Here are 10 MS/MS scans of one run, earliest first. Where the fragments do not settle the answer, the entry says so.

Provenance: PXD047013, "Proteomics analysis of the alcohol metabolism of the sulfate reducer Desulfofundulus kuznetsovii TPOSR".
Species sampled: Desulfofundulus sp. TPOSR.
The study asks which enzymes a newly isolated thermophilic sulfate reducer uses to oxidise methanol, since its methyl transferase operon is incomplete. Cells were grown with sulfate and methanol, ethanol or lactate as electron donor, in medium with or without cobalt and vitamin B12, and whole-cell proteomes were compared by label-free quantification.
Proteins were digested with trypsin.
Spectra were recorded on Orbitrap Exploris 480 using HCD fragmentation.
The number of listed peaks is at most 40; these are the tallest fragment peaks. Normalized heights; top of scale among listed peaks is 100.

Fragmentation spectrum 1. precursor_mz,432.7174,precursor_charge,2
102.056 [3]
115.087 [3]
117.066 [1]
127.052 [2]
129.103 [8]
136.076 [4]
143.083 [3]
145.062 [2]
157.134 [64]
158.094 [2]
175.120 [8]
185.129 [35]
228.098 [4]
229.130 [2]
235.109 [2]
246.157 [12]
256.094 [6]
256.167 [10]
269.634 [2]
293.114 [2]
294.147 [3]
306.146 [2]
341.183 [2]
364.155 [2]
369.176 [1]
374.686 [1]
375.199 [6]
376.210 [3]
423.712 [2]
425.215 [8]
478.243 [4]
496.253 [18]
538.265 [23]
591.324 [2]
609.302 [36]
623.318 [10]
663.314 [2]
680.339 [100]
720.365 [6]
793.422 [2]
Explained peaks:
| m/z | ion |
|---|---|
| 175.120 | y(1) +R |
| 425.215 | y(3) +SY |
| 496.253 | y(4) +A |
| 720.365 | y(6) +E[Dehydrated]L |
| 145.062 | b(2) +GS |
| 256.094 | b(3) +E[Dehydrated] |
| 369.176 | b(4) +L |
| 158.094 | y(1)-NH3 |
| 478.243 | y(4)-H2O |
| 591.324 | y(5)-H2O |
| 127.052 | b(2)-H2O |
| 117.066 | a(2) |
| 228.098 | a(3) |
| 341.183 | a(4) |
| 423.712 | parent-H2O(2+) |
| 136.076 | imm. Y |
Peptide: GSE[Dehydrated]LASYR [70%] / GS[Dehydrated]ELASYR [10%]
Positional isomers that this scan does not fully resolve.

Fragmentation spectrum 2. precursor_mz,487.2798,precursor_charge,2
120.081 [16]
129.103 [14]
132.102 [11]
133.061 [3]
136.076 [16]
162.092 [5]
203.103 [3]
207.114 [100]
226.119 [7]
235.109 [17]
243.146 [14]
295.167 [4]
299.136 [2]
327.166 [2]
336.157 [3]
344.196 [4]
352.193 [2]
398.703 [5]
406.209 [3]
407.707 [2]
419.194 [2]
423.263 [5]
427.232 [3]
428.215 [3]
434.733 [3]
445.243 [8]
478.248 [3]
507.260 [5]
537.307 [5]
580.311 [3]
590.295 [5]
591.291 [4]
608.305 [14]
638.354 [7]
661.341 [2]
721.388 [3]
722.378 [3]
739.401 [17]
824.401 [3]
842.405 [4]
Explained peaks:
| m/z | ion |
|---|---|
| 133.061 | y(1) +N |
| 507.260 | y(4) +FNL |
| 120.081 | imm. F |
Peptide: IKQPFNLN [30%]

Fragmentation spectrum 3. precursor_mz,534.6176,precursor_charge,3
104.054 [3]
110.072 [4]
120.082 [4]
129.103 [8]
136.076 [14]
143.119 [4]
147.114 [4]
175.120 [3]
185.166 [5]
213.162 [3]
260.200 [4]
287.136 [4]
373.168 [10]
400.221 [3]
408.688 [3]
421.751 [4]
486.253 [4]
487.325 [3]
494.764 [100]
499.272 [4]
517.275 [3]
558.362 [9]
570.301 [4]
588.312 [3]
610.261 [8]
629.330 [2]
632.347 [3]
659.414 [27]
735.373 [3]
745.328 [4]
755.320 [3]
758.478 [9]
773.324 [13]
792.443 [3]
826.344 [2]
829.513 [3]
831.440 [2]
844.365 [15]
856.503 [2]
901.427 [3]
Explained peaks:
| m/z | ion |
|---|---|
| 147.114 | y(1) +K |
| 260.200 | y(2) +L |
| 487.325 | y(4) +NI |
| 558.362 | y(5) +A |
| 659.414 | y(6) +T |
| 758.478 | y(7) +V |
| 829.513 | y(8) +A |
| 610.261 | b(7) |
| 773.324 | b(8) +Y |
| 844.365 | b(9) +A |
| 129.103 | y(1)-H2O |
| 755.320 | b(8)-H2O |
| 826.344 | b(9)-H2O |
| 745.328 | a(8) |
| 287.136 | int(TAN) |
| 400.221 | int(TANI) |
| 110.072 | imm. H |
| 136.076 | imm. Y |
Peptide: GADHTAGYAVTANILK [99%]
Theoretical neutral mass: 1600.8209 Da | Precursor error: +6.3 ppm | Matched intensity: 44% | Backbone bonds with an ion: 8 of 15 | Stretches of unproven order: G1-G7, N13-I14

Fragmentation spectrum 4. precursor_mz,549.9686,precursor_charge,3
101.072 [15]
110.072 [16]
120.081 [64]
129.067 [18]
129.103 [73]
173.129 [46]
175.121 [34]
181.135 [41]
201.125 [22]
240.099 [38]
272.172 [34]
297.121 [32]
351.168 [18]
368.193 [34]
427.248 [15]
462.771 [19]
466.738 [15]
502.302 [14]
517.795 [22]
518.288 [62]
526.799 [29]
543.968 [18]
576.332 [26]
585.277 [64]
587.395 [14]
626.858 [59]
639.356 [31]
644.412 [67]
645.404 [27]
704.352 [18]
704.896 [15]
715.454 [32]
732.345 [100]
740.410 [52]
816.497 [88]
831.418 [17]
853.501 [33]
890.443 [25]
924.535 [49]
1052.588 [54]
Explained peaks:
| m/z | ion |
|---|---|
| 175.121 | y(1) +R |
| 502.302 | y(4) +EVV |
| 639.356 | y(5) +H |
| 740.410 | y(6) +T |
| 853.501 | y(7) +L |
| 427.248 | y(7)(2+) |
| 924.535 | y(8) +A |
| 462.771 | y(8)(2+) |
| 1052.588 | y(9) +Q |
| 526.799 | y(9)(2+) |
| 576.332 | y(10)(2+) +V |
| 626.858 | y(11)(2+) +T |
| 704.896 | y(13)(2+) +GV |
| 240.099 | b(2) +[Glu->pyro-Glu]-EQ |
| 297.121 | b(3) +G |
| 517.795 | y(9)-H2O(2+) |
| 518.288 | y(9)-NH3(2+) |
| 543.968 | parent-H2O(3+) |
| 173.129 | int(VT-CO) |
| 201.125 | int(VT) |
| 101.072 | imm. Q |
| 110.072 | imm. H |
Peptide: [Glu->pyro-Glu]-EQGVTVQALTHEVVR [70%]

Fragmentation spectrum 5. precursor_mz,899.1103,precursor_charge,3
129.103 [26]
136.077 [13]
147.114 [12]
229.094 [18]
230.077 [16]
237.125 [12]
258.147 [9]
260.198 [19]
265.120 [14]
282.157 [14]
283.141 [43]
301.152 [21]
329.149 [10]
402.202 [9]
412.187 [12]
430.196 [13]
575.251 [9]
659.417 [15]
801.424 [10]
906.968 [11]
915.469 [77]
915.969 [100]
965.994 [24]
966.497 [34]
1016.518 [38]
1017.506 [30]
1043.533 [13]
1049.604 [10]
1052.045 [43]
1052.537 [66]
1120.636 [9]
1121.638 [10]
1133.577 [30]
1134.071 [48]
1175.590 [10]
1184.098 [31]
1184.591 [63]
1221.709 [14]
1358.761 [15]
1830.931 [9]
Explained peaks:
| m/z | ion |
|---|---|
| 147.114 | y(1) +K |
| 260.198 | y(2) +L |
| 659.417 | y(6) |
| 1049.604 | y(10) |
| 1120.636 | y(11) +A |
| 1221.709 | y(12) +T |
| 1358.761 | y(13) +H |
| 801.424 | y(16)(2+) +GAD |
| 915.469 | y(18)(2+) +PM |
| 965.994 | y(19)(2+) +T |
| 1016.518 | y(20)(2+) +T |
| 1052.045 | y(21)(2+) +A |
| 1133.577 | y(22)(2+) +Y |
| 1184.098 | y(23)(2+) +T |
| 230.077 | b(3) +GN[Deamidated]G |
| 329.149 | b(4) +V |
| 430.196 | b(5) +T |
| 129.103 | y(1)-H2O |
| 906.968 | y(18)-NH3(2+) |
| 1043.533 | y(21)-NH3(2+) |
| 1175.590 | y(23)-NH3(2+) |
| 412.187 | b(5)-H2O |
| 575.251 | b(6)-H2O |
| 301.152 | a(4) |
| 402.202 | a(5) |
| 237.125 | int(TY-CO) |
| 258.147 | int(GVT) |
| 265.120 | int(TY) |
| 136.077 | imm. Y |
| 915.969 | y(18)(2+) isotope |
| 966.497 | y(19)(2+) isotope |
| 1121.638 | y(11) isotope |
| 1134.071 | y(22)(2+) isotope |
| 1184.591 | y(23)(2+) isotope |
Peptide: GN[Deamidated]GVTYATTPMGADHTAGYAVTANILK [95%]
Theoretical neutral mass: 2694.2959 Da | Precursor error: +4.9 ppm | Matched intensity: 82% | Backbone bonds with an ion: 15 of 26 | Stretches of unproven order: G1-G3, P10-M11, G12-D14, G18-V21, T22-I25

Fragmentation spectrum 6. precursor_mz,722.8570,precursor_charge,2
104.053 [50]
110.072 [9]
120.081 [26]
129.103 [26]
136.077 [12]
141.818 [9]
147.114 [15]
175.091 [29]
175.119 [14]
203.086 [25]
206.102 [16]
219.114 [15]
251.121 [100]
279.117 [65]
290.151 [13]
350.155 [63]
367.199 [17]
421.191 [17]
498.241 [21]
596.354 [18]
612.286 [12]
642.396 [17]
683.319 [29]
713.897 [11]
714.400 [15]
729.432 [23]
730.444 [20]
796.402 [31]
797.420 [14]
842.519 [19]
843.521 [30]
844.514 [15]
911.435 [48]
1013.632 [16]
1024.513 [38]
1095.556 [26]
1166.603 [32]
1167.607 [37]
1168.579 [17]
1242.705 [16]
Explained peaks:
| m/z | ion |
|---|---|
| 147.114 | y(1) +K |
| 367.199 | y(3) +GY |
| 498.241 | y(4) +M |
| 612.286 | y(5) +N |
| 683.319 | y(6) +A |
| 796.402 | y(7) +L |
| 911.435 | y(8) +D |
| 1024.513 | y(9) +L |
| 1095.556 | y(10) +A |
| 1166.603 | y(11) +A |
| 279.117 | b(2) +MF |
| 350.155 | b(3) +A |
| 421.191 | b(4) +A |
| 129.103 | y(1)-H2O |
| 251.121 | a(2) |
| 219.114 | int(FA) |
| 290.151 | int(FAA) |
| 104.053 | imm. M |
| 120.081 | imm. F |
| 136.077 | imm. Y |
| 1167.607 | y(11) isotope |
Peptide: MFAALDLANMGYK [99%]
Theoretical neutral mass: 1443.6890 Da | Precursor error: +7.2 ppm | Matched intensity: 67% | Backbone bonds with an ion: 10 of 12 | Stretches of unproven order: M1-F2, G11-Y12

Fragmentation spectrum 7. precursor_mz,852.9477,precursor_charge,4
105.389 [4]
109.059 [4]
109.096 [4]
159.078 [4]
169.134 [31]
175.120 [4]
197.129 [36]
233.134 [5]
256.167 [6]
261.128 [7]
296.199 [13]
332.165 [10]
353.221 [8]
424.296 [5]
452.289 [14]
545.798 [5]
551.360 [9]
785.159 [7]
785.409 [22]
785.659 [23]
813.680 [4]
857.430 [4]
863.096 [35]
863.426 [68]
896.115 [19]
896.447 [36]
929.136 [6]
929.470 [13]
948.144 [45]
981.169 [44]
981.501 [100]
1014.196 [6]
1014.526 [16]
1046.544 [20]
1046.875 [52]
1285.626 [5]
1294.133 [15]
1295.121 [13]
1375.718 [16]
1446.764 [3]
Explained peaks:
| m/z | ion |
|---|---|
| 175.120 | y(1) +R |
| 545.798 | y(9)(2+) |
| 1294.133 | y(21)(2+) |
| 863.096 | y(21)(3+) |
| 896.115 | y(22)(3+) +V |
| 929.136 | y(23)(3+) +V |
| 948.144 | y(24)(3+) +G |
| 981.169 | y(25)(3+) +V |
| 1014.196 | y(26)(3+) +V |
| 1046.544 | y(27)(3+) +P |
| 785.159 | y(27)(4+) |
| 159.078 | b(2) +TG |
| 1285.626 | y(21)-NH3(2+) |
| 256.167 | int(VVG) |
| 296.199 | int(PVV) |
| 353.221 | int(PVVG) |
| 452.289 | int(PVVGV) |
| 551.360 | int(PVVGVV) |
| 785.409 | y(27)(4+) isotope |
| 785.659 | y(27)(4+) 2nd isotope |
| 863.426 | y(21)(3+) isotope |
| 896.447 | y(22)(3+) isotope |
| 929.470 | y(23)(3+) isotope |
| 981.501 | y(25)(3+) isotope |
| 1014.526 | y(26)(3+) isotope |
| 1046.875 | y(27)(3+) isotope |
Peptide: TGIPVVGVVPYFEGFRVQEEDTVSEE[Methyl]SLRR [10%] / TGIPVVGVVPYFEGFRVQEEDTVSE[Methyl]ESLRR [10%] / TGIPVVGVVPYFEGFRVQEEDTVSEESLR[Methyl]R [10%]
Positional isomers that this scan does not fully resolve.

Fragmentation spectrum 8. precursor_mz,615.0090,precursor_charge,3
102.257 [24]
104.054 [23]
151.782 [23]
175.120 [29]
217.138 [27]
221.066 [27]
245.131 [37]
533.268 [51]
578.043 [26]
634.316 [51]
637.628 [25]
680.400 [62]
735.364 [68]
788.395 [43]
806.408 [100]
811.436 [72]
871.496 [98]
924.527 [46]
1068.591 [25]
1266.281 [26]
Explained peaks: nothing assigned
Peptide: none found

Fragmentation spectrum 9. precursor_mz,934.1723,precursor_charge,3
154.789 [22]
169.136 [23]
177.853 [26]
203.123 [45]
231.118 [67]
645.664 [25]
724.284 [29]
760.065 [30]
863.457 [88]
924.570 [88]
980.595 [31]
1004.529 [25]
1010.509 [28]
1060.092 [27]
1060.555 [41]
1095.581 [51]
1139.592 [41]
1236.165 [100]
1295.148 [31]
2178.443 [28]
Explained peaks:
| m/z | ion |
|---|---|
| 924.570 | y(9) |
| 1095.581 | y(23)(2+) |
| 1236.165 | y(26)(2+) +PAL |
| 231.118 | b(2) +MV |
| 203.123 | a(2) |
Peptide: MVVPALAVSGDGLSGANPFAPVAIINAAR with a sodium ion in place of a proton (+21.982 Da); the site is not settled [40%]

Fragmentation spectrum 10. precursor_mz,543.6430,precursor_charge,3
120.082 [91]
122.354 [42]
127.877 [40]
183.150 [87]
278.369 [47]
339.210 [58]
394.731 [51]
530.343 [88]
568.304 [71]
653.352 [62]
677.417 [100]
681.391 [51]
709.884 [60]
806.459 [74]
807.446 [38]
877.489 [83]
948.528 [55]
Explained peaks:
| m/z | ion |
|---|---|
| 530.343 | y(5) |
| 677.417 | y(6) +F |
| 339.210 | y(6)(2+) |
| 806.459 | y(7) +E |
| 877.489 | y(8) +A |
| 948.528 | y(9) +A |
| 653.352 | y(12)(2+) +DEL |
| 709.884 | y(13)(2+) +I |
| 568.304 | b(5) |
| 681.391 | b(6) +L |
| 394.731 | y(7)-H2O(2+) |
| 183.150 | a(2) |
| 120.082 | imm. F |
Peptide: PIIDELAAEFAGRVK [99%]
Theoretical neutral mass: 1627.8934 Da | Precursor error: +8.5 ppm | Matched intensity: 85% | Backbone bonds with an ion: 8 of 14 | Protein match: Thioredoxin (SAMN02745219_02270, A0A1M6ICE5) | Protein positions: 38-52 | Stretches of unproven order: P1-I2, D4-E5, A11-K15